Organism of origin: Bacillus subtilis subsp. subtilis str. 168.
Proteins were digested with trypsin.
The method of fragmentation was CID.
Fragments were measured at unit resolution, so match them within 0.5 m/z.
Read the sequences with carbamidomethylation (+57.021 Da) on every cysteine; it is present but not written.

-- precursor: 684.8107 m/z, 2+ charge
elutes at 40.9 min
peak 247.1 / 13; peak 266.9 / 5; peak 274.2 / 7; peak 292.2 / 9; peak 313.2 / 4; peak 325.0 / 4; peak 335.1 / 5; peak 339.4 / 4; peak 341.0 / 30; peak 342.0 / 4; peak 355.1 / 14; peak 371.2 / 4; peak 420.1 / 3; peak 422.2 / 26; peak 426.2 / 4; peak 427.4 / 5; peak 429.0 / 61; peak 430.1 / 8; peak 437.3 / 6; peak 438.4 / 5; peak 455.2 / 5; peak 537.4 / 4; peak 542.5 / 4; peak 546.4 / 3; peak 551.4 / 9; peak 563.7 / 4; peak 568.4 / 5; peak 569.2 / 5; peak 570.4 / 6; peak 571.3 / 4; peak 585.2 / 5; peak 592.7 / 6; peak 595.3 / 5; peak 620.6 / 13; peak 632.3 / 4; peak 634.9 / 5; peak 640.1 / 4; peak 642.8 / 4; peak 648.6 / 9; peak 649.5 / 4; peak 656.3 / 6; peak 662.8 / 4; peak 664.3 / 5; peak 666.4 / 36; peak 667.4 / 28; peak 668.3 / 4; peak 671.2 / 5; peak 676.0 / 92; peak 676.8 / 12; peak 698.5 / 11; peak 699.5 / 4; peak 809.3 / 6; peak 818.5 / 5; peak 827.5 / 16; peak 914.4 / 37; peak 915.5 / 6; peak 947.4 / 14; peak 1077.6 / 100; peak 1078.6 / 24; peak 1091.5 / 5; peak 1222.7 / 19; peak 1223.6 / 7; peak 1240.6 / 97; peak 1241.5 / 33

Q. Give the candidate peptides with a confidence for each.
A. KYYSEFESGMK
How sure: 0.99

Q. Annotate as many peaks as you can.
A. 335.1 (y3+), 422.2 (y4+), 551.4 (y5+), 698.5 (y6+), 827.5 (y7+), 914.4 (y8+), 1077.6 (y9+), 1240.6 (y10+), 292.2 (b2+), 455.2 (b3+), 818.5 (b6+), 947.4 (b7+), 1091.5 (b9+), 1222.7 (b10+), 341.0 (y6-H2O++), 274.2 (b2-H2O+), 437.3 (b3-H2O+), 427.4 (a3+), 676.0 (parent-H2O++), 699.5 (y6+ M+1), 915.5 (y8+ M+1), 1078.6 (y9+ M+1), 1241.5 (y10+ M+1)

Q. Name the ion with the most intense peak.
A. m/z 1077.6 corresponds to y9+, i.e. the last 9 residues (YSEFESGMK), charge 1+.

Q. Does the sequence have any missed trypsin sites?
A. Yes, 1: after K1.

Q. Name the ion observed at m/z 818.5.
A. The peak at m/z 818.5 belongs to b6+, i.e. the first 6 residues (KYYSEF), charge 1+.

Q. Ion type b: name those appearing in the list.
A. b2, b3, b6, b7, b9 and b10.